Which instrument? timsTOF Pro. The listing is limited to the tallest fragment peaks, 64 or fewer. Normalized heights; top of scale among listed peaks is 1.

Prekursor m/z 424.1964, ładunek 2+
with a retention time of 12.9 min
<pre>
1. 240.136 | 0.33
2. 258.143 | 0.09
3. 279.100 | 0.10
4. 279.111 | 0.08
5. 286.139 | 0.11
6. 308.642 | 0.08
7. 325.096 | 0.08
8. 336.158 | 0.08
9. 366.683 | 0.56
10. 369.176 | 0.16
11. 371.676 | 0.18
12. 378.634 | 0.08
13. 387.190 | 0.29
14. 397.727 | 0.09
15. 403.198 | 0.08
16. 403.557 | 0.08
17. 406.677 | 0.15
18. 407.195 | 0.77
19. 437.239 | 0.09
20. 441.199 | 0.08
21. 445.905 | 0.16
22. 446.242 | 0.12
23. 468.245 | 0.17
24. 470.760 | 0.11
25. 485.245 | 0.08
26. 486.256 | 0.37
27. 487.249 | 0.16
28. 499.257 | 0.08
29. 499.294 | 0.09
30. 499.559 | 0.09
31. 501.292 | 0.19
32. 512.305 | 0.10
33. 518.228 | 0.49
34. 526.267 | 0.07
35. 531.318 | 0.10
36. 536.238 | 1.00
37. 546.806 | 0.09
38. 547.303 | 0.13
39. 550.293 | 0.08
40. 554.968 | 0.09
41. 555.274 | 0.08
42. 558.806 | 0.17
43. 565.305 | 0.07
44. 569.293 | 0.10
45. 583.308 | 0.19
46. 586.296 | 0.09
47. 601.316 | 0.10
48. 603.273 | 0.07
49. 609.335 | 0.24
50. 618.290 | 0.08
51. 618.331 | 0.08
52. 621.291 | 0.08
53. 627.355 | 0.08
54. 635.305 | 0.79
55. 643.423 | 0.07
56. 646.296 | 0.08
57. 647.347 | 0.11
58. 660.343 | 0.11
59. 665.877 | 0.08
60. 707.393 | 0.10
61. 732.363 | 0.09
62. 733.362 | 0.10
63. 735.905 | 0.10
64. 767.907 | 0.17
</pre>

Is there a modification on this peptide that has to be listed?
Nope.

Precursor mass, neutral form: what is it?
That works out to 846.378 Da: (m/z − 1.00728) × 2.

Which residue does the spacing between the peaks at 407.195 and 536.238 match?
A residue mass of 129.043, that of glutamate (E), matches the observed gap of 129.043.

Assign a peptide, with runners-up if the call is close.
DPVEKEM, very high

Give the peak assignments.
y2 at 279.100, y6(2+) at 366.683, internal EKE-18 at 369.176, internal EKE at 387.190, y3 at 407.195, b4 at 441.199, internal VEKE at 486.256, y4-18 at 518.228, y4 at 536.238, b5 at 569.293, internal PVEKE at 583.308, y5 at 635.305, y6 at 732.363

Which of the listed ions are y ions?
y2, y3, y4, y5 and y6.

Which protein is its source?
LEA 4 protein (LOC101506718, E7BSD7, Cicer arietinum), residues 44 to 50.